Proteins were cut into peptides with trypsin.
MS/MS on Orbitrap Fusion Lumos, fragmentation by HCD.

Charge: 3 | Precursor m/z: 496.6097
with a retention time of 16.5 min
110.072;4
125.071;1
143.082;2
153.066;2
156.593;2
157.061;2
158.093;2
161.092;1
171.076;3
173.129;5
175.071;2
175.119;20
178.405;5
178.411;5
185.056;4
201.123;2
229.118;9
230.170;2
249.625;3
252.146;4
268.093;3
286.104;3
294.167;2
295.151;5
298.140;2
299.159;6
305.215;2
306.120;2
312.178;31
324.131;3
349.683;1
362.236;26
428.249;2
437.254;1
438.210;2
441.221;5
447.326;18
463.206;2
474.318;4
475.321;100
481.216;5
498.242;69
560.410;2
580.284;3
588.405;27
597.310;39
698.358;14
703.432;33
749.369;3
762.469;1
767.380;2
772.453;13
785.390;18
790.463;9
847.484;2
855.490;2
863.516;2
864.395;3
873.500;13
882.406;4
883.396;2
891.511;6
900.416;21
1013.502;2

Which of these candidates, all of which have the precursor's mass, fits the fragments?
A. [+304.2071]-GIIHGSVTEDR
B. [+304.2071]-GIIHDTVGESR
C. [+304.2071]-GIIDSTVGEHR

Candidate C, [+304.2071]-GIIDSTVGEHR. Matched ions (b and y): 6 for A, 6 for B and 19 for C.

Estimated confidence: almost certain, 99%
Marked peaks: 110.072 (imm H), 156.593 (y2++), 158.093 (y1-NH3), 173.129 (int TV-CO), 175.119 (y1), 201.123 (int TV), 229.118 (int ID), 249.625 (y4++), 294.167 (y2-H2O), 295.151 (y2-NH3), 299.159 (y5++), 305.215 (cleaved tag), 306.120 (int GEH-H2O), 312.178 (y2), 324.131 (int GEH), 349.683 (y6++), 362.236 (b1), 441.221 (y3), 447.326 (a2), 475.321 (b2), 481.216 (y4-NH3), 498.242 (y4), 560.410 (a3), 580.284 (y5-NH3), 588.405 (b3), 597.310 (y5), 698.358 (y6), 703.432 (b4), 762.469 (a5), 767.380 (y7-H2O), 772.453 (b5-H2O), 785.390 (y7), 790.463 (b5), 863.516 (a6), 873.500 (b6-H2O), 882.406 (y8-H2O), 883.396 (y8-NH3), 891.511 (b6), 900.416 (y8), 1013.502 (y9)